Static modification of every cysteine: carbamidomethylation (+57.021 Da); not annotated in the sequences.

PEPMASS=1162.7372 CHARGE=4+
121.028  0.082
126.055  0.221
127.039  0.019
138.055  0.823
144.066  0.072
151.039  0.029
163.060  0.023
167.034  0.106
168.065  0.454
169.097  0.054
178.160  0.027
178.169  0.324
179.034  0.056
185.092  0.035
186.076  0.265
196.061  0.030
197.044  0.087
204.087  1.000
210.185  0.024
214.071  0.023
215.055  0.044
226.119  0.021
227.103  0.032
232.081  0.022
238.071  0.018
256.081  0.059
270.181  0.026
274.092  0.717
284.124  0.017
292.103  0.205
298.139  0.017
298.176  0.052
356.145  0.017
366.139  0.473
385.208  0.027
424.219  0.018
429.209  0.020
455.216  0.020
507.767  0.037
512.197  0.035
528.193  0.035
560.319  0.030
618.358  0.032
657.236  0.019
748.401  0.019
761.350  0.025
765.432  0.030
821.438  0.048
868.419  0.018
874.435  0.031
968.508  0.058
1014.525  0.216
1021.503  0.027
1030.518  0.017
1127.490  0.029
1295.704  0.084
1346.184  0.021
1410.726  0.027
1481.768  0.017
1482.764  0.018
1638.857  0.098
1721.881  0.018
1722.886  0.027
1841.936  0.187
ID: MTQESALIFPFLN(HexNAc5Hex6Fuc1NeuAc3)K with an M+2 precursor
Posterior probability: 0.90
Modifications: an N-glycan of composition HexNAc5Hex6Fuc1NeuAc3 on N13
Chemical formula: C191H305N25O104S
Monoisotopic mass: 4644.9067 Da
Cleavages seen: 3 of 13
Order taken from the database: M1-L7, P10-K14
Assignments:
* 204.087 = HexNAc oxonium
* 138.055 = HexNAc fragment oxonium
* 274.092 = NeuAc-H2O oxonium
* 366.139 = HexHexNAc oxonium
* 168.065 = HexNAc-2H2O oxonium
* 186.076 = HexNAc-H2O oxonium
* 292.103 = NeuAc oxonium
* 1841.936 = Y1
* 1638.857 = Y0
* 144.066 = HexNAc fragment oxonium
* 512.197 = HexHexNAcFuc oxonium
* 528.193 = Hex2HexNAc oxonium
* 618.358 = y5
* 874.435 = b8
* 765.432 = y6
* 1021.503 = b9
* 761.350 = b7
* 748.401 = y6-NH3
* 657.236 = HexHexNAcNeuAc oxonium

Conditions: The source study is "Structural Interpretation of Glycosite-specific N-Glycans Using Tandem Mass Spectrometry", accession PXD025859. Conditions of this sample: organism: Mus musculus; material: brain; treatment: untreated; extract: C18 desalting, MAX then HILIC glycopeptide enrichment. Digested with trypsin. Tandem mass spectra were obtained on Orbitrap Fusion Lumos by means of HCD fragmentation.